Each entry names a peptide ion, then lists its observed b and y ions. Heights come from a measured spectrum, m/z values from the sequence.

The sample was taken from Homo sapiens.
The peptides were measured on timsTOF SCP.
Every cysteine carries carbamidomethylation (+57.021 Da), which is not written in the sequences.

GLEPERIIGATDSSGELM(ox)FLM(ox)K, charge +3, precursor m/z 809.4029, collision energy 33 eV
294.15 708 y2
407.23 621 y3
526.25 79 b5
645.29 582 y11^2
701.34 818 y5
742.37 739 b15^2
806.89 928 b16^2
863.44 614 b17^2
908.52 999 b8
1000.48 212 y8
1036.58 724 b10
1064.03 598 y19^2
1137.63 464 b11
1289.58 71 y11

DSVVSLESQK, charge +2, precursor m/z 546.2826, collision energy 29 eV
302.13 111 b3
362.20 262 y3
401.20 177 b4
488.24 202 b5
491.25 202 y4
604.33 194 y5
691.36 999 y6
790.43 672 y7
889.50 113 y8
976.53 109 y9

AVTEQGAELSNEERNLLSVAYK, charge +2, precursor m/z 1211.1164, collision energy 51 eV
310.18 787 y2
381.21 999 y3
401.20 381 b4
480.28 635 y4
529.26 610 b5
567.31 957 y5
657.32 719 b7
680.40 838 y6
899.45 559 b9
1100.52 719 b11
1358.61 567 b13

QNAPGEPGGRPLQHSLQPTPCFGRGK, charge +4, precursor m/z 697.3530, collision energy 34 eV
243.11 500 b2
314.15 150 b3
411.21 999 y7^2
510.26 686 y9^2
564.33 337 y5
574.29 686 y10^2
821.41 795 y7
863.45 427 y15^2
884.45 373 b17^2
1019.51 397 y9
1147.57 337 y10
1237.13 391 y23^2

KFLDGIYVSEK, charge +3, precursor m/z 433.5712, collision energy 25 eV
276.16 459 y2
313.16 459 y5^2
363.19 999 y3
389.25 405 b3
462.26 721 y4
504.28 158 b4
561.30 440 b5
625.32 644 y5
674.39 378 b6
837.45 239 b7

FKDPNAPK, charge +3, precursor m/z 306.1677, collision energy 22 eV
244.17 464 y2
276.17 633 b2
315.20 999 y3
385.21 849 y7^2
391.20 640 b3
429.25 536 y4
488.25 444 b4
526.30 685 y5
602.29 633 b5
641.33 666 y6

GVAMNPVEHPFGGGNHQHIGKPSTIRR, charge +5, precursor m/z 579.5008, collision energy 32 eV
228.13 642 b3
359.17 230 b4
365.22 624 y6^2
444.30 305 y3
457.78 478 y8^2
473.22 333 b5
514.32 319 y9^2
516.75 431 b10^2
570.27 413 b6
582.85 999 y10^2
632.38 394 y5
646.88 657 y11^2
669.34 385 b7
715.41 375 y12^2
729.44 680 y6
772.43 483 y13^2
798.38 417 b8
829.45 127 y15^2
857.96 619 y16^2
914.55 164 y8
931.50 244 y17^2
980.02 516 y18^2
990.47 361 b19^2
1027.64 244 y9
1113.08 310 y20^2
1131.55 42 b22^2
1162.61 478 y21^2
1164.70 394 y10
1225.59 108 b24^2